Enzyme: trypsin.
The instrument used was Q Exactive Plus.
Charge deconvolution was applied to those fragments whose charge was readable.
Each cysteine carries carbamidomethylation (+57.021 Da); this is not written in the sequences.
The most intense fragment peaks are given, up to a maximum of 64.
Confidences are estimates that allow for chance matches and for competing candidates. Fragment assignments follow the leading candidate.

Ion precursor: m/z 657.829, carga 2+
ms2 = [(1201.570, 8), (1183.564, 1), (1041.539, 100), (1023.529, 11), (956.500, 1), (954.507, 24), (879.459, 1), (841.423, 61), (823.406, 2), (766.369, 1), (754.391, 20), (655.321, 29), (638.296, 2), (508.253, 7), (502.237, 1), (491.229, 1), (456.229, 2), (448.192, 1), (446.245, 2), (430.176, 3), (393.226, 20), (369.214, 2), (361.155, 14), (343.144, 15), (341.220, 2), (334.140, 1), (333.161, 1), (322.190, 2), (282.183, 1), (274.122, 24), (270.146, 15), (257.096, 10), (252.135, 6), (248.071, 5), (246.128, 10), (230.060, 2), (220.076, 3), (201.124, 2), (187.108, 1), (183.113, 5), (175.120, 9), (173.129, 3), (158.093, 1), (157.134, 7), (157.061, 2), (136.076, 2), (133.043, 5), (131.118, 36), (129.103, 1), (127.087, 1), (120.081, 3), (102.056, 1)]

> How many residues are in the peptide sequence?
Peptide length = 11 residues.

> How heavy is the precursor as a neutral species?
First m/z − 1.00728, then × 2: 1313.643 Da.

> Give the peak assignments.
- 1041.539: y9
- 841.423: y7
- 655.321: y5
- 274.122: b2
- 954.507: y8
- 754.391: y6
- 393.226: y3
- 343.144: b3-18
- 361.155: b3
- 1023.529: y9-18
- 246.128: a2
- 175.120: y1
- 1201.570: y10
- 508.253: y4
- 183.113: SL-18 internal
- 248.071: CS internal
- 133.043: Imm-C(cam)
- 120.081: Imm-F
- 173.129: SL-28 internal
- 220.076: CS-28 internal
- 322.190: y2
- 823.406: y7-18
- 201.124: SL internal
- 638.296: y5-17
- 456.229: b4-18
- 230.060: CS-18 internal
- 1183.564: y10-18
- 491.229: y4-17
- 334.140: FDA internal
- 187.108: SV internal
- 333.161: a3
- 158.093: y1-17

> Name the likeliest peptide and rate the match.
LCSLSVFDAFR [99%]

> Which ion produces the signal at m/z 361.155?
Ion b3 is the peak at m/z 361.155: the first 3 residues (LCS), charge 1+.